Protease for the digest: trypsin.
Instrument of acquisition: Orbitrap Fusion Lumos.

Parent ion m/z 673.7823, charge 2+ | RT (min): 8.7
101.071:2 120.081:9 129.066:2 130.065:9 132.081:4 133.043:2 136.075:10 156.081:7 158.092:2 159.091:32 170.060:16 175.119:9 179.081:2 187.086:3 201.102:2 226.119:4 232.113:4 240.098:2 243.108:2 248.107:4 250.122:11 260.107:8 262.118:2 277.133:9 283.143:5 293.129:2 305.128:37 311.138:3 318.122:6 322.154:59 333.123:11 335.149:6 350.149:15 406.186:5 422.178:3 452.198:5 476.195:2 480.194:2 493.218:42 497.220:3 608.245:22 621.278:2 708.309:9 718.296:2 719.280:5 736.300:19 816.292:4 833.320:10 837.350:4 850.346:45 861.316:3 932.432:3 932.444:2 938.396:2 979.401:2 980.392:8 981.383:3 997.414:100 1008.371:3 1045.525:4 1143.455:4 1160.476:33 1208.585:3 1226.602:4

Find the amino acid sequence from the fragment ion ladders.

The precursor ion at m/z 673.7823 carries charge 2+, so its neutral mass is 1345.550 Da.

The y-ion series, read from the C-terminus, with a start of 19.018 (water plus a proton):
y1 175.119: +156.101 = R
y2 335.149: +160.030 = C(+57.02)
y3 406.186: +71.037 = A
y4 493.218: +87.032 = S
y5 608.245: +115.027 = D
y6 736.300: +128.055 = Q
y7 850.346: +114.046 = N
y8 997.414: +147.068 = F
y9 1160.476: +163.062 = Y
What is left from the last y ion to MH+: 186.08 = W

Start at 1.007 (a proton) and follow the b series from the N-terminus:
b2 350.149: +349.142 = maybe W + Y; order not shown
b3 497.220: +147.071 = F

Peptide: WYFNQDSAC[+57.0215]R | calculated mass: 1345.551 Da.

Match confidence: 99%
Labelled peaks: y8 (997.414); a2 (322.154); y7 (850.346); y4 (493.218); y9 (1160.476); Imm-W (159.091); y5 (608.245); y6 (736.300); b2 (350.149); Imm-Y (136.075); y7-NH3 (833.320); y1 (175.119); Imm-F (120.081); y8-NH3 (980.392); y2 (335.149); y2-NH3 (318.122); y3 (406.186); internal-YF-CO (283.143); y6-NH3 (719.280); y9-NH3 (1143.455); internal-YF (311.138); b3 (497.220); Imm-Q (101.071); internal-NQ (243.108); internal-FN (262.118); y1-NH3 (158.092); y4-NH3 (476.195); y8-H2O (979.401); y6-H2O (718.296); Imm-C(cam) (133.043)